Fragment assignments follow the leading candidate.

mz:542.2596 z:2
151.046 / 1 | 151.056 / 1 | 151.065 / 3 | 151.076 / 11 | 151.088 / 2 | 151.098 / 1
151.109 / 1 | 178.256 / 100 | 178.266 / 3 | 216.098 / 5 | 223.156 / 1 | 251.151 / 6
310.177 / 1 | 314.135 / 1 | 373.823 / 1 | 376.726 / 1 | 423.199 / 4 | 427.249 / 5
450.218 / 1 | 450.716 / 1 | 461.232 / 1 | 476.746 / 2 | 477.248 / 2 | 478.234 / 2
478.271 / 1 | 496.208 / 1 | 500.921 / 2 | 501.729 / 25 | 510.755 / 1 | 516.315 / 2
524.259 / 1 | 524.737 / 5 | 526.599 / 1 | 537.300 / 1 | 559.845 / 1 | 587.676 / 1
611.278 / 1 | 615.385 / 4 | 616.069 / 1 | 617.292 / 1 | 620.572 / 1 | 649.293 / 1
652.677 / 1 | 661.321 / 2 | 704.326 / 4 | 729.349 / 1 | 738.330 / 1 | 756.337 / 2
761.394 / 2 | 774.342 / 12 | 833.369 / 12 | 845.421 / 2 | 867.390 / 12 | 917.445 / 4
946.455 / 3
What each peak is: {"310.177": "y2+ +KY", "661.321": "y5+ +TSY", "833.369": "y7+ +GD", "946.455": "y8+ +I", "251.151": "b2+ +HI", "423.199": "b4+ +GD", "611.278": "b6+ +TS", "774.342": "b7+ +Y", "756.337": "b7-H2O+", "223.156": "a2+"}
Possible identities: {"HIGDTSYKY": 0.99}
Chemical formula: C49H70N12O16
Monoisotopic mass: 1082.5033 Da
Precursor error: +1.3 ppm
Bonds covered: 5 of 8
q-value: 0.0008
From protein: Zinc finger protein 430 (ZNF430, Q9H8G1)
Protein positions: 507-515
Protein's organism: Homo sapiens

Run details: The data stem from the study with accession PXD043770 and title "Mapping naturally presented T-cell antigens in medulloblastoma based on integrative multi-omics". Taxonomy: Homo sapiens. Recorded for this sample: material: brain tumor tissue; clinical group: medulloblastoma; extract: HLA class I immunoprecipitation (W6/32). No enzymatic digestion preceded the measurement of these peptides. Data were collected with CID fragmentation on Orbitrap Fusion Lumos.